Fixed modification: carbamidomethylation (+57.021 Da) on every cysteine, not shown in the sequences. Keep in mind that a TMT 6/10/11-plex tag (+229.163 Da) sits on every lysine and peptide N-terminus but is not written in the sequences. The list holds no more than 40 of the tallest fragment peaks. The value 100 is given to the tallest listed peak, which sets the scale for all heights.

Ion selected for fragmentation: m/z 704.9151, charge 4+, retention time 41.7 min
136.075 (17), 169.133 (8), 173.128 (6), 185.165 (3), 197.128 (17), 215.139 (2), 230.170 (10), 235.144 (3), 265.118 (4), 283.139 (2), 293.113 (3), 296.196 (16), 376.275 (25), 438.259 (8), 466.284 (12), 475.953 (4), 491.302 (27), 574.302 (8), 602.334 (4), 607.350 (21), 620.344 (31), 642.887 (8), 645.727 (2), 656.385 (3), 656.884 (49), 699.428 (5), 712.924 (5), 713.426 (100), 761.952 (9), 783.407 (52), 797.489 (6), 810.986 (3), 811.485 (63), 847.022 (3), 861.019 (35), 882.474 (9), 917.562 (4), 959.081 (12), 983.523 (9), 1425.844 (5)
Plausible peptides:
1. TQDKPGQVLPVVITVYEDK, probability 99%
Modified residues: only the fixed ones
Calculated monoisotopic mass: 2815.6304 Da
Precursor error: +0.3 ppm
Share of listed intensity explained: 90%
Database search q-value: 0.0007
Measured neutral mass: 2815.631 Da
Explained peaks:
136.075 17 imm(Y)
169.133 8 int PV-CO
173.128 6 unassigned
185.165 3 unassigned
197.128 17 int PV
215.139 2 int IT
230.170 10 cleaved tag
235.144 3 unassigned
265.118 4 int YE-CO
283.139 2 int PGQ
293.113 3 int YE
296.196 16 int PVV
376.275 25 y1
438.259 8 unassigned
466.284 12 b4++
475.953 4 unassigned
491.302 27 y2
574.302 8 b3
602.334 4 y3-H2O
607.350 21 b7++
620.344 31 y3
642.887 8 unassigned
645.727 2 unassigned
656.385 3 unassigned
656.884 49 b8++
699.428 5 unassigned
712.924 5 unassigned
713.426 100 b9++
761.952 9 b10++
783.407 52 y4
797.489 6 unassigned
810.986 3 unassigned
811.485 63 b11++
847.022 3 unassigned
861.019 35 b12++
882.474 9 y5
917.562 4 b13++
959.081 12 b14-H2O++
983.523 9 y6
1425.844 5 b9

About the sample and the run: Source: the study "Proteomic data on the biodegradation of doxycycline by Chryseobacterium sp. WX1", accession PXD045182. Organism of origin: Chryseobacterium sp. P567. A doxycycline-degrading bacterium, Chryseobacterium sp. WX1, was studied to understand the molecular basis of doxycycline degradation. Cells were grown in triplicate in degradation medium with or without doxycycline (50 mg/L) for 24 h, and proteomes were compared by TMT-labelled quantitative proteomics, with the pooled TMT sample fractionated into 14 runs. Recorded for this sample: strain: WX1; material: cells; time: 24 h; medium: doxycycline degradation medium. Protease for the digest: trypsin. The mass spectrometer used was Orbitrap Exploris 480, with HCD as the fragmentation method.